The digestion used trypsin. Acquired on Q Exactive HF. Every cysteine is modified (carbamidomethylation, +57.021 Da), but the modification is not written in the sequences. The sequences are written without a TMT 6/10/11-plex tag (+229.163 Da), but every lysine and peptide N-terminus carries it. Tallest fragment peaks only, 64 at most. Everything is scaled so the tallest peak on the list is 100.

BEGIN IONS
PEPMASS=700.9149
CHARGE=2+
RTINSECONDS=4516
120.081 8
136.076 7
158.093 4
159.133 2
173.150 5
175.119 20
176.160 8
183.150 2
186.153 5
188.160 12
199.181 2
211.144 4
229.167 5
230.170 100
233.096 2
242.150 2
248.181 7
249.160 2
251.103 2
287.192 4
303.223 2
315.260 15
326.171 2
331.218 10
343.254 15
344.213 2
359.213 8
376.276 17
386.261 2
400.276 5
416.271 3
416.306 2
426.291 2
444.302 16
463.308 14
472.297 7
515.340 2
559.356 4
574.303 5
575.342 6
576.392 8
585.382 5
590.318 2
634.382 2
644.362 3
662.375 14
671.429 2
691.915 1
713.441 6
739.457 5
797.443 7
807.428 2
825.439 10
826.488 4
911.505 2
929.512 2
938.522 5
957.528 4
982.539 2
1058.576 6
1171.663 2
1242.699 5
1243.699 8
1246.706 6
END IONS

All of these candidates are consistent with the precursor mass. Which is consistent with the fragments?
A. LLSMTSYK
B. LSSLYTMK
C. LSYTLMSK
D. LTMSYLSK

Candidate D.

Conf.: 99%
What each peak is: {"y1": 376.28, "y2": 463.31, "y3": 576.39, "y4": 739.46, "y5": 826.49, "y6": 957.53, "y7": 1058.58, "b1": 343.25, "b2": 444.30, "b3": 575.34, "b4": 662.38, "b5": 825.44, "b6": 938.52, "b2-H2O": 426.29, "b4-H2O": 644.36, "b5-H2O": 807.43, "a1": 315.26, "a2": 416.31, "a4": 634.38, "a5": 797.44, "prec-H2O++": 691.92, "Imm-Y": 136.08, "intact tag": 230.17}